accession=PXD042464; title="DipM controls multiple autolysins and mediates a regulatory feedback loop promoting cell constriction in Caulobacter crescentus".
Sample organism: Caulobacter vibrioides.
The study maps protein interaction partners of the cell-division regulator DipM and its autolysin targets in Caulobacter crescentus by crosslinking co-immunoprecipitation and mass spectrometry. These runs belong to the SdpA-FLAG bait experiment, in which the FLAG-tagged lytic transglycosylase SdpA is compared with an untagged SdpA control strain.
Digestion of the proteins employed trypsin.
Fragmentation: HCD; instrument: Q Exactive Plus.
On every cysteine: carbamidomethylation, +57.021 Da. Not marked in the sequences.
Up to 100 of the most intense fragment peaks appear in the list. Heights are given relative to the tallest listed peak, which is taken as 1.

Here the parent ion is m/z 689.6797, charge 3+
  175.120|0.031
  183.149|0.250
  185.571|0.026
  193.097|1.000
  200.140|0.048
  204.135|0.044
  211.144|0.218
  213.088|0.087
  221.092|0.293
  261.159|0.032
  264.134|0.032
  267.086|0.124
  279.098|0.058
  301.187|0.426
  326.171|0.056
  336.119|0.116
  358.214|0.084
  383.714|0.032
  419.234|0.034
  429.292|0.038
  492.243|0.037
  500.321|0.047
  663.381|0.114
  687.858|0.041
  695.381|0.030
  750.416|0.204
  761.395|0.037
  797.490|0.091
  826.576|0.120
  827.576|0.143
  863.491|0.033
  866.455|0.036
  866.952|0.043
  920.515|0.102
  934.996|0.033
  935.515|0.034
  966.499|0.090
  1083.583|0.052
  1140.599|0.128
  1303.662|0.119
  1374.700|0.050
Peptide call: GYDPLFAYGYGLSYAKPGK
Posterior probability: 0.99
PTMs: none; Chemical formula: C100H139N21O27; Explained intensity: 81%; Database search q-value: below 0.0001; Measured neutral mass: 2066.017 Da
Marked peaks:
PL-CO internal	183.149
a2	193.097
AK internal	200.140
y2	204.135
PL internal	211.144
DP internal	213.088
b2	221.092
LF internal	261.159
YD internal	279.098
y3	301.187
DPL internal	326.171
b3	336.119
PLF internal	358.214
y5	500.321
y6	663.381
y13 2+	687.858
y7	750.416
y14 2+	761.395
y8	863.491
y16 2+	866.455
y16 2+ iso1	866.952
y9	920.515
y10	1083.583
y11	1140.599
y12	1303.662
y13	1374.700